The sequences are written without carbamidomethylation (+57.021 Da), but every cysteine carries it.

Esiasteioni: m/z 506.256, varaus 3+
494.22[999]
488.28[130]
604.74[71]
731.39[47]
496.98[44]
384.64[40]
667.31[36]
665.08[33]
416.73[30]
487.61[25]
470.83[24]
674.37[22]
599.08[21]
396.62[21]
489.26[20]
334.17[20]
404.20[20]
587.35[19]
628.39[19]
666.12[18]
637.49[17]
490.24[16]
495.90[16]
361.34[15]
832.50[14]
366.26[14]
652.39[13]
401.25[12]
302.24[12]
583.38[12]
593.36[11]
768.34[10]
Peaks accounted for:
m/z 674.37: y5
m/z 731.39: y6
m/z 416.73: y7^2
m/z 667.31: b5-H2O
m/z 384.64: b6-H2O^2
First choice: EYR[Label:13C(6)15N(4)]PETGSWVFK[Label:13C(6)15N(2)], probability 0.99
Mods: a heavy SILAC label on R3 and a heavy SILAC label on K12
Calculated mass: 1515.7477 Da
Matched intensity: 10%
Bond coverage: 3 of 11
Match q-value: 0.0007
Protein match: Nuclear pore complex protein Nup98-Nup96 (NUP98, P52948)
Protein's organism: Homo sapiens
Measured neutral mass: 1515.746 Da

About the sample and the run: The origin of the sample is Homo sapiens. Digested with trypsin. Instrument used: LTQ Orbitrap Velos. Fragment m/z values are accurate only to about 0.5.